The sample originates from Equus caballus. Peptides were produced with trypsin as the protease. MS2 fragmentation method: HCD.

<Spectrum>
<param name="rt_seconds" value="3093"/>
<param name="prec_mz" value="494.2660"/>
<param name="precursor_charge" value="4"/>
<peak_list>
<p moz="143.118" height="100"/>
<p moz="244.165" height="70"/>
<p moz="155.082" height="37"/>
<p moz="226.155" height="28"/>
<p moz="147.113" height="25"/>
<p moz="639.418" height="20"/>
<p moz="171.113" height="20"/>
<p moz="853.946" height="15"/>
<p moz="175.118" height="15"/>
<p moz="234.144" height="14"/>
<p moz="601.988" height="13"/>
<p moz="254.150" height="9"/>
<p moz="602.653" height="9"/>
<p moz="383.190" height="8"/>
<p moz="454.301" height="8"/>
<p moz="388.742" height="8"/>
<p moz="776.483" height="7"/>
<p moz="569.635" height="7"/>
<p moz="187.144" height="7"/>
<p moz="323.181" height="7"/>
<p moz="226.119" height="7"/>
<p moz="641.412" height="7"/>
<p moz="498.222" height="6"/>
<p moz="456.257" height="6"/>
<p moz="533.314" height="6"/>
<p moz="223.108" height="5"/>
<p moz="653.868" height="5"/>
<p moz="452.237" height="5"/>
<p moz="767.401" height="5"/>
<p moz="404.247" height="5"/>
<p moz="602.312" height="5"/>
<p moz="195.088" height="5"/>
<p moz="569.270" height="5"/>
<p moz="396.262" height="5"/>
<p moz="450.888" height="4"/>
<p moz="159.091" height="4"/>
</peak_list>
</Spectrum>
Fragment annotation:
143.118,a2+
244.165,y2+
155.082,int PG
226.155,y2-H2O+
147.113,y1+
639.418,y6+
171.113,b2+
853.946,y15++
601.988,y16+++
254.150,int PGV
383.190,int PGVE
454.301,y4+
388.742,y7++
776.483,y7+
569.635,y15+++
323.181,int HGK
498.222,int PGVED
653.868,y11++
195.088,int HG
396.262,int GKPL
159.091,W immonium
Possible sequences:
1. GIPGVEDKESWHGKPLPK | 90%
Elemental formula: C90H140N24O26
Calculated mass: 1973.0371 Da
Matched intensity: 80%
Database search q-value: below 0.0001
Protein's organism: Equus caballus
Precursor neutral mass: 1973.035 Da